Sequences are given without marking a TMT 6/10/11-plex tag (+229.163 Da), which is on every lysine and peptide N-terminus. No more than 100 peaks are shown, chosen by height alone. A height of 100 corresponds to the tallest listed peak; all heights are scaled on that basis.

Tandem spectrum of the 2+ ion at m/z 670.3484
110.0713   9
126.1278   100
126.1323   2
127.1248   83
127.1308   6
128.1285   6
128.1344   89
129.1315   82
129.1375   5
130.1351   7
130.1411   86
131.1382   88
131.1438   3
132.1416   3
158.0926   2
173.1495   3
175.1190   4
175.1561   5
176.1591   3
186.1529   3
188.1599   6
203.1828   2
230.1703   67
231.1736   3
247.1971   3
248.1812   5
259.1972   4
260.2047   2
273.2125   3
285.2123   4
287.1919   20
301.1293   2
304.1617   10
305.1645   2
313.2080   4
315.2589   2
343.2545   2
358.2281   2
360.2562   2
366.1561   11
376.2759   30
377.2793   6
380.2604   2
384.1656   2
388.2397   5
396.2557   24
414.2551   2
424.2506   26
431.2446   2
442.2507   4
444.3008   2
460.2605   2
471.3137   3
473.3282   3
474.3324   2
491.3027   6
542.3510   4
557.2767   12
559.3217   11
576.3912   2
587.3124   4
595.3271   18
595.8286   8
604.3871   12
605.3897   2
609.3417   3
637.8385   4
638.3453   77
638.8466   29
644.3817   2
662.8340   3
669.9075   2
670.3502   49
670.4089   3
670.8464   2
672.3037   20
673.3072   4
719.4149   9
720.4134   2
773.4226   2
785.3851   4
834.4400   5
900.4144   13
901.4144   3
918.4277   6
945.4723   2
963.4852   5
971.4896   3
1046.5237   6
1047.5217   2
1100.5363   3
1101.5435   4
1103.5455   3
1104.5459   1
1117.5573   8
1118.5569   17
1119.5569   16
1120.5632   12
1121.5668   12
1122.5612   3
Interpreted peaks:
- y1 +K, 376.2759
- y2 +D, 491.3027
- y3 +I, 604.3871
- y4 +D, 719.4149
- y5 +D, 834.4400
- y6 +E, 963.4852
- y6-H2O, 945.4723
- b2-CH4SO, 442.2507
- b3-CH4SO, 557.2767
- b4-CH4SO, 672.3037
- b5-CH4SO, 785.3851
- b6-CH4SO, 900.4144
- prec-CH4SO^2, 638.3453
- tag ion, 230.1703
- tag reporter, 126.1278
- tag reporter, 126.1323
- tag reporter, 127.1248
- tag reporter, 127.1308
- tag reporter, 128.1285
- tag reporter, 128.1344
- tag reporter, 129.1315
- tag reporter, 129.1375
- tag reporter, 130.1351
- tag reporter, 130.1411
- tag reporter, 131.1382
- tag reporter, 131.1438
- tag reporter iso1, 132.1416
- tag ion iso1, 231.1736
- y1 iso1, 377.2793
- y3 iso1, 605.3897
- prec-CH4SO^2 iso1, 638.8466
- b4-CH4SO iso1, 673.3072
- y4 iso1, 720.4134
- b6-CH4SO iso1, 901.4144
Interpretation: M(ox)EDDIDK
ID confidence: 0.90
Competing matches: n/a
Molecular formula: C50[13C]8H96N10[15N]2O21S; Monoisotopic mass: 1338.6743 Da; Precursor error: +5.9 ppm; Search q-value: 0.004; Protein match: Polycomb protein EED (EED, O75530); Position in protein: 336-342; Taxon: Homo sapiens; Measured neutral mass: 1338.682 Da

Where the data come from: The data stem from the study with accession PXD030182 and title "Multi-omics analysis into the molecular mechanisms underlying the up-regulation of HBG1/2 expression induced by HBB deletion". Biological source: Homo sapiens. Sample conditions: strain: HUDEP2; material: cells; mixed conditions: wild type and HBB knockout. Enzymatic digestion was performed using trypsin. Instrument and fragmentation method: LTQ Orbitrap, HCD.